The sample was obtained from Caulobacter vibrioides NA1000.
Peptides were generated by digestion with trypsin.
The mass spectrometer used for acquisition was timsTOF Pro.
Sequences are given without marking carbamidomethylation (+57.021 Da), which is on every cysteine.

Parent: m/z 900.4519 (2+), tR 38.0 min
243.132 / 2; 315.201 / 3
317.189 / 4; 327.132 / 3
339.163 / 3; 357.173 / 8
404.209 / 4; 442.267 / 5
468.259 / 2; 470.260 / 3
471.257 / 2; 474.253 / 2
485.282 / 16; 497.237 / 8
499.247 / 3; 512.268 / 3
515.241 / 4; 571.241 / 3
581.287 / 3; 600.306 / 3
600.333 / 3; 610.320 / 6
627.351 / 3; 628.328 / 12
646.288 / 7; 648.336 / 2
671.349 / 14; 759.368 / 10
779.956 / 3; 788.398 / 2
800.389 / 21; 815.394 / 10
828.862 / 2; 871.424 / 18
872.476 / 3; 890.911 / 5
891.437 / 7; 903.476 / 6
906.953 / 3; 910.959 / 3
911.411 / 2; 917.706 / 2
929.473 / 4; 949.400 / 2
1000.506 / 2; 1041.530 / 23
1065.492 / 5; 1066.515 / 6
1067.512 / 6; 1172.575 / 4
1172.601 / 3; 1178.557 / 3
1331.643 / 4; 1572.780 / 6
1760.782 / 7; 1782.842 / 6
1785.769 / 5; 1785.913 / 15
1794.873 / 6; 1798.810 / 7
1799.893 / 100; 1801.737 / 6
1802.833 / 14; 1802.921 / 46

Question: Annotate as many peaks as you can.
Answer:
317.189 y3
485.282 y5
600.306 y6
671.349 y7
800.389 y8
871.424 y9
1041.530 y11
1172.575 y12
1572.780 y16
815.394 y17²⁺
357.173 b4
470.260 b5
628.328 b7
759.368 b8
929.473 b10
1000.506 b11
468.259 y5-NH3
512.268 y11-H2O²⁺
339.163 b4-H2O
610.320 b7-H2O
442.267 a5
600.333 a7
891.437 precursor-H2O²⁺
1799.893 precursor

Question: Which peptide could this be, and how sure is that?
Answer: IGGELSAMGLAEADPAAAR
P(correct): 99%

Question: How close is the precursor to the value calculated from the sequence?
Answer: The calculated value is m/z 900.4515, and the resulting error is +0.5 ppm.